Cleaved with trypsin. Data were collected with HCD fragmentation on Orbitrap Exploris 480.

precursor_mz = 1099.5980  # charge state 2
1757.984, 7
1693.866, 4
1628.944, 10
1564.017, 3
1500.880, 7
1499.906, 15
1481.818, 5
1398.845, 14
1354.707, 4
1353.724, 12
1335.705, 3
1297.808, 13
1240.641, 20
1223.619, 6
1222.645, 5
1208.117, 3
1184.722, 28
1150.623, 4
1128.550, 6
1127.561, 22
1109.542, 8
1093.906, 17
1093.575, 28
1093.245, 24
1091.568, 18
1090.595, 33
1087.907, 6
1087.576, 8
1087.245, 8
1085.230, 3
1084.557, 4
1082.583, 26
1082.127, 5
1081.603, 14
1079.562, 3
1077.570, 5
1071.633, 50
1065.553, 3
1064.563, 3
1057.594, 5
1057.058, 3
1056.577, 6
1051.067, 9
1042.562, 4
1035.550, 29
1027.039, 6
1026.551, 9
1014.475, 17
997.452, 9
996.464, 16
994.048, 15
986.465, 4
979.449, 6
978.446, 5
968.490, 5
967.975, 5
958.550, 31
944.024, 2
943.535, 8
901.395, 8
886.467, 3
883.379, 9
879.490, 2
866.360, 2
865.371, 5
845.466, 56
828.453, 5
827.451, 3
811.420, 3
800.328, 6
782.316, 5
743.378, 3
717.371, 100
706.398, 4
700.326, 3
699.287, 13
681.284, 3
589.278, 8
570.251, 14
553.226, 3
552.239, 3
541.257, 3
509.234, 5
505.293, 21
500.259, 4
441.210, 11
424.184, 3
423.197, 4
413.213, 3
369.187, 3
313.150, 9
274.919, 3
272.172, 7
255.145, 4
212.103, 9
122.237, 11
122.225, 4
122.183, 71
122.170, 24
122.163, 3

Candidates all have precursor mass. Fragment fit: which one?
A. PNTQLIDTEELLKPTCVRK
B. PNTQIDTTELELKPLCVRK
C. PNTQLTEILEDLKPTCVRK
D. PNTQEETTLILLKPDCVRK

D, that is, PNTQEETTLILLKPDCVRK.

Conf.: 99%
Annotation: 212.103 (b2+) | 313.150 (b3+) | 413.213 (a4+) | 423.197 (b4-H2O+) | 424.184 (b4-NH3+) | 441.210 (b4+) | 505.293 (y4+) | 552.239 (b5-H2O+) | 553.226 (b5-NH3+) | 570.251 (b5+) | 681.284 (b6-H2O+) | 699.287 (b6+) | 717.371 (y6+) | 827.451 (y7-H2O+) | 845.466 (y7+) | 879.490 (y15++) | 883.379 (b8-H2O+) | 901.395 (b8+) | 943.535 (y16++) | 958.550 (y8+) | 994.048 (y17++) | 996.464 (b9-H2O+) | 997.452 (b9-NH3+) | 1014.475 (b9+) | 1026.551 (b18++) | 1042.562 (y18-NH3++) | 1051.067 (y18++) | 1071.633 (y9+) | 1090.595 (precursor-H2O++) | 1109.542 (b10-H2O+) | 1127.561 (b10+) | 1184.722 (y10+) | 1222.645 (b11-H2O+) | 1223.619 (b11-NH3+) | 1240.641 (b11+) | 1297.808 (y11+) | 1335.705 (b12-H2O+) | 1353.724 (b12+) | 1398.845 (y12+) | 1481.818 (b13+) | 1499.906 (y13+) | 1628.944 (y14+) | 1757.984 (y15+)